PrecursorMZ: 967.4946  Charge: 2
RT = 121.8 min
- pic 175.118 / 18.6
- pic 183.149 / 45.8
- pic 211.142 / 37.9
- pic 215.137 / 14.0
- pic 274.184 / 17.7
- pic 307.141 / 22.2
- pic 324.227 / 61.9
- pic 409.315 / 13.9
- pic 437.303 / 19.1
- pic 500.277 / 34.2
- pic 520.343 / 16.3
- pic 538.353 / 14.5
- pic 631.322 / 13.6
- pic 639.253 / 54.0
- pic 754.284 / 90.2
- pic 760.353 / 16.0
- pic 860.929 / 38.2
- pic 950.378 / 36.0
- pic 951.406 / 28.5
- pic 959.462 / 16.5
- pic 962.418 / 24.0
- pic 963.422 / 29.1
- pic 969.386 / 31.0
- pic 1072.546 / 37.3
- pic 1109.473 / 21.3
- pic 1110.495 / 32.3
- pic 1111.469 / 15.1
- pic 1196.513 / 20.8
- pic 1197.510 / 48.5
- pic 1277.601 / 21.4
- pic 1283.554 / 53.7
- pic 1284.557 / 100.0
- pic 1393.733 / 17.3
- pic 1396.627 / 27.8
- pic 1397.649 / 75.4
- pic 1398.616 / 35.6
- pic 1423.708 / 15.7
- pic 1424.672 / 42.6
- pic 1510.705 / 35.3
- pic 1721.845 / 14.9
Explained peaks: y1 = 175.118 | y2 = 274.184 | y4 = 500.277 | y5 = 631.322 | y6 = 760.353 | y8 = 962.418 | y9 = 1109.473 | y10 = 1196.513 | y11 = 1283.554 | y12 = 1396.627 | b2 = 215.137 | b5 = 538.353 | b5-H2O = 520.343 | int PLL = 324.227 | y8 isotope = 963.422
Peptide candidates:
- LTPLLLSSFSDEMPEVR, firm, 99%
Modified residues: none
Molecular formula: C86H140N20O28S
Error: -6.2 ppm
Intensity explained: 29%
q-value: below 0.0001
Neutral mass: 1932.975 Da

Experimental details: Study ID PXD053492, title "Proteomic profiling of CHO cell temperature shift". The sample is from Cricetulus griseus. Experimental condition: strain: CHO-K1 (monoclonal antibody producing); material: cells; medium: SFM-II; treatment: 37 °C (no shift). Proteolysis was carried out with trypsin. Mass spectrometer: Orbitrap Eclipse. Fragmentation method: HCD.